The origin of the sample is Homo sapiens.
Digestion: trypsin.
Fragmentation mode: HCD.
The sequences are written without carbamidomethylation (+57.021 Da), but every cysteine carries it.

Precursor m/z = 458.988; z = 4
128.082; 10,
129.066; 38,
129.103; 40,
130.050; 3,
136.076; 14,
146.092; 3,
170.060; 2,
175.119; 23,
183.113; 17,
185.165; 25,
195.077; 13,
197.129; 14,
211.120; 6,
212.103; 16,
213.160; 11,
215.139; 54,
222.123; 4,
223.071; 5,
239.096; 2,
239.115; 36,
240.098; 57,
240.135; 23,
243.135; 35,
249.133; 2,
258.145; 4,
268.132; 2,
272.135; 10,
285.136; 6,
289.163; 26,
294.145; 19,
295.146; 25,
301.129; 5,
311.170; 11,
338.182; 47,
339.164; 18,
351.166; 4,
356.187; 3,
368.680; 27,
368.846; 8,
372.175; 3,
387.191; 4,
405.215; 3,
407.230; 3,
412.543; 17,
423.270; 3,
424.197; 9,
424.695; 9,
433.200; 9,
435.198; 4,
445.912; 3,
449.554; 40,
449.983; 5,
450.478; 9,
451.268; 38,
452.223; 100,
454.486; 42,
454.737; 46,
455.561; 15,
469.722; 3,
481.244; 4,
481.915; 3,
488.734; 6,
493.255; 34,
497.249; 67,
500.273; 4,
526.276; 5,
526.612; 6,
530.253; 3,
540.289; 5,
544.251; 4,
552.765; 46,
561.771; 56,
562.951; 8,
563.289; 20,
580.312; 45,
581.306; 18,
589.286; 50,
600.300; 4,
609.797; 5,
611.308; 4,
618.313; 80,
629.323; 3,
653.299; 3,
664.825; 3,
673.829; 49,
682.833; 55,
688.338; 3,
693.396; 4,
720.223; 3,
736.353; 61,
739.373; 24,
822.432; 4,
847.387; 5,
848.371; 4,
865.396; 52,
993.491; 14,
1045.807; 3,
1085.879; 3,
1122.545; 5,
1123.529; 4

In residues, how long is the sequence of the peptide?
14 residues long.

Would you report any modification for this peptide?
The answer is no.

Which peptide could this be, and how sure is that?
QQVLELEKEFHYNR (99%)

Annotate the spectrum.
{"452.223": "y(3)", "618.313": "y(9)++", "497.249": "y(7)++", "736.353": "y(5)", "240.098": "b(2)-NH3", "561.771": "y(8)++", "682.833": "y(10)++", "215.139": "internal LE-CO", "865.396": "y(6)", "589.286": "y(4)", "673.829": "y(10)-H2O++", "338.182": "b(3)-H2O", "454.737": "parent-NH3++++", "552.765": "y(8)-H2O++", "580.312": "b(5)-H2O", "454.486": "parent-H2O++++", "451.268": "b(4)-H2O", "239.115": "b(2)-H2O", "243.135": "internal LE", "493.255": "y(11)+++", "368.680": "y(5)++", "289.163": "y(2)", "295.146": "y(4)++", "185.165": "internal VL-CO", "739.373": "y(11)++", "240.135": "internal EK-H2O", "175.119": "y(1)", "339.164": "b(3)-NH3", "412.543": "y(9)+++", "455.561": "y(10)+++", "136.076": "immonium Y", "993.491": "y(7)", "213.160": "internal VL", "272.135": "y(2)-NH3", "433.200": "y(6)++", "424.695": "y(6)-H2O++ M+1", "424.197": "y(6)-H2O++", "488.734": "y(7)-NH3++", "285.136": "internal FH", "526.612": "y(12)+++ M+1", "1122.545": "y(8)", "526.276": "y(12)+++", "609.797": "y(9)-NH3++", "847.387": "y(6)-H2O", "301.129": "internal HY", "540.289": "b(9)-H2O++", "258.145": "internal EK", "500.273": "internal ELEK", "435.198": "y(3)-NH3", "693.396": "b(6)-H2O", "822.432": "b(7)-H2O", "848.371": "y(6)-NH3", "372.175": "internal ELE", "405.215": "internal KEF"}

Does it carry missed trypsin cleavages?
Cleavage was missed after K8, for a total of 1.